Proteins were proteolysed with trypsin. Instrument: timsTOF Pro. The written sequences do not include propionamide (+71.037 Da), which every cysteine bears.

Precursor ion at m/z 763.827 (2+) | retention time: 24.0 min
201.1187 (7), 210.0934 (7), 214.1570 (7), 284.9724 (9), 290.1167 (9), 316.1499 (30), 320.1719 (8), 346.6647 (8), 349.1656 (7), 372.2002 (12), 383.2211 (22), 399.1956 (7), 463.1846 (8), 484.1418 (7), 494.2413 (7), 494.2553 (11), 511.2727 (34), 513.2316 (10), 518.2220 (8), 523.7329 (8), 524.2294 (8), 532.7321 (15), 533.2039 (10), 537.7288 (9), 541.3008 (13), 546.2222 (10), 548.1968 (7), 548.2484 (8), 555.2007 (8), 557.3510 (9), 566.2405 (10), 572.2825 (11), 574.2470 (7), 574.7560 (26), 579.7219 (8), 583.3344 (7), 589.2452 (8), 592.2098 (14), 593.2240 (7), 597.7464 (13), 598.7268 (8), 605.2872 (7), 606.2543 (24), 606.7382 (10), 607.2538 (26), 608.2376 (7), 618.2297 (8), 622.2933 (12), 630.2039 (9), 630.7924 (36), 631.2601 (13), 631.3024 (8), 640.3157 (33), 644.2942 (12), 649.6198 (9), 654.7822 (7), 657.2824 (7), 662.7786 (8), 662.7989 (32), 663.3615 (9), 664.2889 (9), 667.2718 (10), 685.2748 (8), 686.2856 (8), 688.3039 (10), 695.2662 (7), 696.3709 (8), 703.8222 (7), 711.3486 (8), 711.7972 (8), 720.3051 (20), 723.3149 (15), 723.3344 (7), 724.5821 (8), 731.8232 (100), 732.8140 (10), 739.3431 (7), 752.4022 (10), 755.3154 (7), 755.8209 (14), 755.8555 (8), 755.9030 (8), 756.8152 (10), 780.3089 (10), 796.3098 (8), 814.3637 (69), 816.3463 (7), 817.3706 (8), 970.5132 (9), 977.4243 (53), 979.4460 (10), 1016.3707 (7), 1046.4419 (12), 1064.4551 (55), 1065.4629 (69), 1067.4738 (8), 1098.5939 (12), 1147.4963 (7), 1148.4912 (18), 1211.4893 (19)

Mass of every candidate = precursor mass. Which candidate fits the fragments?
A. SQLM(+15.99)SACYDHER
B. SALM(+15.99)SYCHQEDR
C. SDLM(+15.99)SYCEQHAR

It is C, SDLM(+15.99)SYCEQHAR. A count of matched b and y ions gives 1 for A, 1 for B and 13 for C.

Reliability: confident, 99%
Annotated peaks:
511.27  y4
640.32  y5
814.36  y6
977.42  y7
1064.46  y8
532.73  y8^2
1211.49  y9
606.25  y9^2
662.80  y10^2
720.31  y11^2
316.15  b3
463.18  b4
1016.37  b8
494.24  y4-NH3
1046.44  y8-H2O
523.73  y8-H2O^2
1147.50  y9-CH4SO
574.25  y9-CH4SO^2
630.79  y10-CH4SO^2
688.30  y11-CH4SO^2
711.80  y11-NH3^2
695.27  b6-H2O
731.82  precursor-CH4SO^2
755.32  precursor-NH3^2
524.23  y8-H2O^2 13C
1065.46  y8 13C